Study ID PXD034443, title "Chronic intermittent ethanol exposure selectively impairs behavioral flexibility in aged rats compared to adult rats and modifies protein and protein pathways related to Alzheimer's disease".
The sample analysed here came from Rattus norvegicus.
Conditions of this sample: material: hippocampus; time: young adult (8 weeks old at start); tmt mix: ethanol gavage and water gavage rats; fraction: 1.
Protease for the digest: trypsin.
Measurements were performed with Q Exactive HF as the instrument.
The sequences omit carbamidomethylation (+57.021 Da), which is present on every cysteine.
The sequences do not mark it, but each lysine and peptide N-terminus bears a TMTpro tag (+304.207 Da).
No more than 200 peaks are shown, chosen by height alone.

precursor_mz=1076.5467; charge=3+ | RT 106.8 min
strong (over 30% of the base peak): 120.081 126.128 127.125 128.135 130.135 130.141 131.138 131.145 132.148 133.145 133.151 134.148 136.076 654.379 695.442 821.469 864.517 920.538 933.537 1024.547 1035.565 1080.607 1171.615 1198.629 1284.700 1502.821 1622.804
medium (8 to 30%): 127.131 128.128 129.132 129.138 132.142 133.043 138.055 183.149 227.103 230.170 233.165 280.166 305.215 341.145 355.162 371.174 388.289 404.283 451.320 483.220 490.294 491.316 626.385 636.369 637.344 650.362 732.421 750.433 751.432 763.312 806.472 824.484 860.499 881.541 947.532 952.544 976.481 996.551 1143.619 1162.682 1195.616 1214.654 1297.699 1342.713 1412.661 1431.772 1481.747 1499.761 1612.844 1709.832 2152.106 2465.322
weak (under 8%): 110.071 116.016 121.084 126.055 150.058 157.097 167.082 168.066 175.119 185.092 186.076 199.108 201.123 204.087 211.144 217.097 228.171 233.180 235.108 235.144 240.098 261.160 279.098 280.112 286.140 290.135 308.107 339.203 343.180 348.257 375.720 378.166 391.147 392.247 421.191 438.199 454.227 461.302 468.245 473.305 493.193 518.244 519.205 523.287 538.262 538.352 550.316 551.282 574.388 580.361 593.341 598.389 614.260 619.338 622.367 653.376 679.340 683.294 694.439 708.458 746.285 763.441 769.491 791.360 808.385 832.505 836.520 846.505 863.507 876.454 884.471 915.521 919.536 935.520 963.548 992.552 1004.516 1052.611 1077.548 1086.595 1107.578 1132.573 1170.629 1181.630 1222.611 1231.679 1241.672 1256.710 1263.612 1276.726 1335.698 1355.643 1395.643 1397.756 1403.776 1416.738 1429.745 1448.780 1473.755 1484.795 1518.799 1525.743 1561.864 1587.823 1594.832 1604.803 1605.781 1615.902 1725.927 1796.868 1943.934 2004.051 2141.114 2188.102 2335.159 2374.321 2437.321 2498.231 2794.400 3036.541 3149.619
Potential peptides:
1. VSYPLCFIFSSPLGCKPEQQMM (99%)
PTMs: only the fixed ones
Precursor error: -0.1 ppm
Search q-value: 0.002
Protein: Glia maturation factor beta (Gmfb, Q63228)
Location: 82-103
Protein's organism: Rattus norvegicus
Measured neutral mass: 3226.618 Da
What each peak is: {"654.379": "b3", "1024.547": "b6", "1171.615": "b7", "864.517": "b5", "120.081": "imm F", "1622.804": "y11", "132.148": "tag reporter", "126.128": "tag reporter", "133.151": "tag reporter", "1284.700": "b8", "133.145": "tag reporter", "127.125": "tag reporter", "130.141": "tag reporter", "130.135": "tag reporter", "134.148": "tag reporter", "131.138": "tag reporter", "128.135": "tag reporter", "131.145": "tag reporter", "136.076": "imm Y", "129.132": "tag reporter", "127.131": "tag reporter", "132.142": "tag reporter", "860.499": "internal PLGCK", "128.128": "tag reporter", "763.312": "y6", "133.043": "imm C(cam)", "129.138": "tag reporter", "404.283": "b1", "305.215": "tag ion", "1412.661": "y9", "636.369": "b3-H2O", "491.316": "b2", "1195.616": "y7", "355.162": "internal PEQ", "483.220": "internal PEQQ", "650.362": "internal GCK", "996.551": "a6", "1431.772": "b9", "1143.619": "a7", "626.385": "a3", "2465.322": "b16", "371.174": "internal PLC", "1709.832": "y12", "1355.643": "y8", "614.260": "internal PEQQM", "836.520": "a5", "1587.823": "b11-H2O", "1518.799": "b10", "150.058": "y1", "391.147": "y3-H2O", "421.191": "internal LCF", "518.244": "internal PLCF", "1525.743": "y10", "121.084": "imm F 13C", "1604.803": "y11-H2O", "2437.321": "a16", "746.285": "y6-NH3", "1796.868": "y13", "519.205": "y4-H2O", "1395.643": "y9-NH3", "1256.710": "a8", "1605.781": "y11-NH3", "473.305": "b2-H2O", "763.441": "internal LGCK", "1403.776": "a9", "846.505": "b5-H2O", "1943.934": "y14"}